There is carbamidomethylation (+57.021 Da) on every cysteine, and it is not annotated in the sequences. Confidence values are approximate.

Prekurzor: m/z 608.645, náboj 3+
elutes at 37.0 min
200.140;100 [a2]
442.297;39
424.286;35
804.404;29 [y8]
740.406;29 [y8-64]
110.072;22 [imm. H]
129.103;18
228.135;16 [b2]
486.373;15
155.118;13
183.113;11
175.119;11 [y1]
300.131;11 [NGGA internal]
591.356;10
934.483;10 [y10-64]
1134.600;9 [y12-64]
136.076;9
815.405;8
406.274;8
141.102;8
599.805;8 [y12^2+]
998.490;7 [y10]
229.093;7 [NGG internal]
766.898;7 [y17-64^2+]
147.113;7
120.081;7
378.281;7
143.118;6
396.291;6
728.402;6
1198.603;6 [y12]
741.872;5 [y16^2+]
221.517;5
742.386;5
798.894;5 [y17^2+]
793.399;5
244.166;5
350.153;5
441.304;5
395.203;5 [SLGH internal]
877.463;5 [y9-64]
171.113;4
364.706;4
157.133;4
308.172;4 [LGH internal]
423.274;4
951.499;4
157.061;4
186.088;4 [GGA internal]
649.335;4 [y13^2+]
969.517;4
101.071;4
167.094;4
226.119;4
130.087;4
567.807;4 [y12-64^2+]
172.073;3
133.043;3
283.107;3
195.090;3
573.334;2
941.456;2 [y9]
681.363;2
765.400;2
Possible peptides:
* NINGGAVSLGHPIGM[+15.9949]SGAR [0.90]
PTMs: oxidation on M15
Calculated monoisotopic mass: 1822.9108 Da
Protein: Acetyl-CoA acetyltransferase, mitochondrial (ACAT1, P24752)
Protein positions: 375-393
Organism: Homo sapiens
Order not shown by the fragments: N1-I2, G4-A6, S8-L9, P12-A18

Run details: The biological source of the sample is Homo sapiens. Experimental condition: material: liver tissue; method: LC-MS/MS, Q Exactive HF. Fragmentation = HCD.